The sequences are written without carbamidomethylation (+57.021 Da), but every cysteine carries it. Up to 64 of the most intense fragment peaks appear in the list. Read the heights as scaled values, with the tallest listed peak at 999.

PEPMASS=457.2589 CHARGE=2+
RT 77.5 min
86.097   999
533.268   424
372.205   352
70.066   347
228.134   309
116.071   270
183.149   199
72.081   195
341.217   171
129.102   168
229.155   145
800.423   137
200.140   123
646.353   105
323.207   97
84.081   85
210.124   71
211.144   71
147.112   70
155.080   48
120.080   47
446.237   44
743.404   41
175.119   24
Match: IGPLSAAER
Posterior probability: 0.99
Alternative assignments: nothing close
Precursor error: +0.4 ppm; Backbone bonds with an ion: 6 of 8; Order not fixed by the main ion series: A6-E8
Annotated peaks:
86.097   999 (immonium L/I)
533.268   424 (y_5)
372.205   352 (y_7^2)
70.066   347 (immonium P)
228.134   309 (none)
116.071   270 (none)
183.149   199 (int(PL-CO))
72.081   195 (none)
341.217   171 (none)
129.102   168 (none)
229.155   145 (none)
800.423   137 (y_8)
200.140   123 (none)
646.353   105 (y_6)
323.207   97 (none)
84.081   85 (none)
210.124   71 (none)
211.144   71 (int(PL))
147.112   70 (none)
155.080   48 (int(GP))
120.080   47 (none)
446.237   44 (y_4)
743.404   41 (y_7)
175.119   24 (y_1)

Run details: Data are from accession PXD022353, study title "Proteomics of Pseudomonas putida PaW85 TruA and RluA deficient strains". Derived from Pseudomonas putida KT2440. Sample details: strain: PaW85 (KT2440 isogenic); material: whole cells; genotype: truA deletion; medium: M9 glucose + casamino acids; time: mid-log phase. Proteins were cut into peptides with trypsin. Mass spectrometer used: LTQ Orbitrap XL.